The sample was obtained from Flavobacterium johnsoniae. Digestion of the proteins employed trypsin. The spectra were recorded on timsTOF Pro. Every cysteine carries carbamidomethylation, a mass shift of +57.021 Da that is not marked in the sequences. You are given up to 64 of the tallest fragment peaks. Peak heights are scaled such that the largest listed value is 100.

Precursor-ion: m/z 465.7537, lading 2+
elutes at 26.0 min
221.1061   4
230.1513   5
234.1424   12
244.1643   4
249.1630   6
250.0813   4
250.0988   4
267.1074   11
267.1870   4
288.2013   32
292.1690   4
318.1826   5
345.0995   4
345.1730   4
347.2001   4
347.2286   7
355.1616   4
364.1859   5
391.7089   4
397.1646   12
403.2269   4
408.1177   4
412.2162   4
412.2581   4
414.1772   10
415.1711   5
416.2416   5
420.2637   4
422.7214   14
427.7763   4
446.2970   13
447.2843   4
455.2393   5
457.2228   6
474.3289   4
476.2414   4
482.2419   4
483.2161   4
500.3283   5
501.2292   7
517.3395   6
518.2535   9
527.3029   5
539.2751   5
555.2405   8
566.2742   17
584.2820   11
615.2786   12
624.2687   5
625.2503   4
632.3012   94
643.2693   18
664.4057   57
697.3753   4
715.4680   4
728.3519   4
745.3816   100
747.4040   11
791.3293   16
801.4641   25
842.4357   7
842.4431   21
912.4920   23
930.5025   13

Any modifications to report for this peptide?
No modifications to list.

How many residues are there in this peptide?
It contains 8 residues.

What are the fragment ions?
664.4057 [y6]; 801.4641 [y7]; 566.2742 [b5-H2O]; 930.5025 [p]; 446.2970 [y4]; 234.1424 [y2]; 584.2820 [b5]; 267.1074 [b2]; 414.1772 [b3]; 347.2286 [y3]; 517.3395 [y5]; 455.2393 [int. HFAV]; 318.1826 [int. FAV]; 697.3753 [b6]

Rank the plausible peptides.
EHFAVLSK, probability 99%
Looks chimeric with: SPLNDDLR, 2+, precursor 465.24. Ions: 288.2013 [y2]; 403.2269 [y3]; 412.2162 [b4]; 518.2535 [y4]; 632.3012 [y5]; 745.3816 [y6]; 842.4357 [y7]